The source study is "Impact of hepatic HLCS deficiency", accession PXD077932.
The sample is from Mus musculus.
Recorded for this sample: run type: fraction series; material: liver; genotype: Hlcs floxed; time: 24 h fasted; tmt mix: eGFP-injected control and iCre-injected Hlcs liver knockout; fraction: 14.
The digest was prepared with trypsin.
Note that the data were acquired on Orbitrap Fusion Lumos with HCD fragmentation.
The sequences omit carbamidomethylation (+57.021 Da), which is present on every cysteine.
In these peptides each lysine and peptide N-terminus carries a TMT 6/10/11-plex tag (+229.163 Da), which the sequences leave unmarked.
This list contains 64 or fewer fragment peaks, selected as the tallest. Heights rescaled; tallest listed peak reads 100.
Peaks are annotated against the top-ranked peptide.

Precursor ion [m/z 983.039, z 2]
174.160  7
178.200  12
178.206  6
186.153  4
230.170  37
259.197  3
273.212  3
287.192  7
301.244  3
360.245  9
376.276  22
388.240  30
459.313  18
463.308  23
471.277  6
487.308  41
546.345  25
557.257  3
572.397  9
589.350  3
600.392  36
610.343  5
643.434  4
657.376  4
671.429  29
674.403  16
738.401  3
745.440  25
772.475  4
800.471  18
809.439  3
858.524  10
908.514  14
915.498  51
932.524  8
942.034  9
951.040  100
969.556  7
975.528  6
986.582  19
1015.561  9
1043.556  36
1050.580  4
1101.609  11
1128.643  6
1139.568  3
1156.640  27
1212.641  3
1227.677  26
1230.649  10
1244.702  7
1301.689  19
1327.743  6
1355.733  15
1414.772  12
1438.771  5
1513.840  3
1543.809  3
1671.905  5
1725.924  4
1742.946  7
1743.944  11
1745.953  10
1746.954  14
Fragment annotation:
376.276: y1 +K
463.308: y2 +S
610.343: y3 +M[Oxidation]
738.401: y4 +Q
809.439: y5 +A
1050.580: y7 +QL
287.192: b1 +G
388.240: b2 +T
487.308: b3 +V
600.392: b4 +L
671.429: b5 +A
800.471: b6 +E
915.498: b7 +D
1043.556: b8 +Q
1156.640: b9 +L
1227.677: b10 +A
1355.733: b11 +Q
546.345: y3-CH4SO
674.403: y4-CH4SO
745.440: y5-CH4SO
858.524: y6-CH4SO
986.582: y7-CH4SO
1101.609: y8-CH4SO
1230.649: y9-CH4SO
1301.689: y10-CH4SO
1414.772: y11-CH4SO
1513.840: y12-CH4SO
1438.771: b12-CH4SO
259.197: a1
360.245: a2
459.313: a3
572.397: a4
643.434: a5
772.475: a6
1015.561: a8
1128.643: a9
1327.743: a11
951.040: prec-CH4SO²⁺
230.170: intact tag
Ranked matches:
1) GTVLAEDQLAQM[Oxidation]SK (prob. 99%)
Elemental formula: C78[13C]8H147N19[15N]2O28S; Cleavages seen: 13 of 13; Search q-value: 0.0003; Measured neutral mass: 1964.063 Da; Order taken from the database: none